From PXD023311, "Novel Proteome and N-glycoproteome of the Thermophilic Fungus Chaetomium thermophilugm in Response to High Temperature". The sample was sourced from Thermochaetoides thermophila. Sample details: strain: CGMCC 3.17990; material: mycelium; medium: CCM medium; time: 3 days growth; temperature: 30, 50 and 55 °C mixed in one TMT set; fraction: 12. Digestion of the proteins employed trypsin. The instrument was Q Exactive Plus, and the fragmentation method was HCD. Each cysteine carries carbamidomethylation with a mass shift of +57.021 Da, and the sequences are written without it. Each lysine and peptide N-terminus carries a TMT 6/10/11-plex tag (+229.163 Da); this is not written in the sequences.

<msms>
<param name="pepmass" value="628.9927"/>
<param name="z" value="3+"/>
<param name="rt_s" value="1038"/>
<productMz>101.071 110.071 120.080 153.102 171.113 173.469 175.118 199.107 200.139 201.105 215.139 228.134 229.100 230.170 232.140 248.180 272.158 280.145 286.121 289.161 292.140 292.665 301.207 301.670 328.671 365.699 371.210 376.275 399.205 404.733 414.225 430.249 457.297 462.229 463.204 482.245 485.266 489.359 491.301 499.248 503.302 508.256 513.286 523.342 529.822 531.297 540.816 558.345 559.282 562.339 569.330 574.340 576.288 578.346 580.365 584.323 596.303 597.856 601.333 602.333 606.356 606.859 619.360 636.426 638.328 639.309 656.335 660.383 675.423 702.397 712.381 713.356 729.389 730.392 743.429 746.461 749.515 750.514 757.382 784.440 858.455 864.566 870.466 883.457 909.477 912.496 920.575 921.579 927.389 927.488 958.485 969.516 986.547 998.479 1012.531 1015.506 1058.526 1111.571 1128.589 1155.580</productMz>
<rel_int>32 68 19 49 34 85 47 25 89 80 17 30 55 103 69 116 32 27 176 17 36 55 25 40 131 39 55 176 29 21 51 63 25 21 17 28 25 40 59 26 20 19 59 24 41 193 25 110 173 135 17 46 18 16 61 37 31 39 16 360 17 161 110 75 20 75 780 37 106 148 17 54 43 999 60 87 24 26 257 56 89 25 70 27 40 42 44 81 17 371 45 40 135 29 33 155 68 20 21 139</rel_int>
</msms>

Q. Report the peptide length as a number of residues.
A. Residues: 16.

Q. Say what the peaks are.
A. 175.12 (y1 +R), 232.14 (y2 +G), 462.23 (y4 +TE), 559.28 (y5 +P), 280.15 (y5 2+), 656.34 (y6 +P), 328.67 (y6 2+), 757.38 (y7 +T), 870.47 (y8 +L), 927.49 (y9 +G), 1058.53 (y10 +M), 1155.58 (y11 +P), 301.21 (b1 +A), 430.25 (b2 +E), 531.30 (b3 +T), 602.33 (b4 +A), 730.39 (b5 +Q), 958.49 (b7 +PM), 1015.51 (b8 +G), 1128.59 (b9 +L), 638.33 (y6-H2O), 639.31 (y6-NH3), 909.48 (y9-H2O), 513.29 (b3-H2O), 584.32 (b4-H2O), 712.38 (b5-H2O), 998.48 (b8-NH3), 1111.57 (b9-NH3), 503.30 (a3), 574.34 (a4), 702.40 (a5), 171.11 (int(GL)), 199.11 (int(TP)), 201.11 (int(PM-CO)), 215.14 (int(LT)), 229.10 (int(PM)), 272.16 (int(GLT)), 286.12 (int(PMG)), 399.21 (int(PMGL)), 101.07 (imm. Q), 230.17 (cleaved tag)

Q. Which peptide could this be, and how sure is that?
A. AETAQPMGLTPPTEGR - 0.99

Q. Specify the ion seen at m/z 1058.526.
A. m/z 1058.526: y10, the last 10 residues (MGLTPPTEGR), charge 1+.

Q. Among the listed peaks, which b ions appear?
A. b1, b2, b3, b4, b5, b7, b8 and b9.

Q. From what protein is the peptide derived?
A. Peptide hydrolase (CTHT_0037000, G0S7N9, Chaetomium thermophilum), residues 142 to 157.

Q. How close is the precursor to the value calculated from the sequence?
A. The error is -2.7 ppm, given a calculated m/z of 628.9944.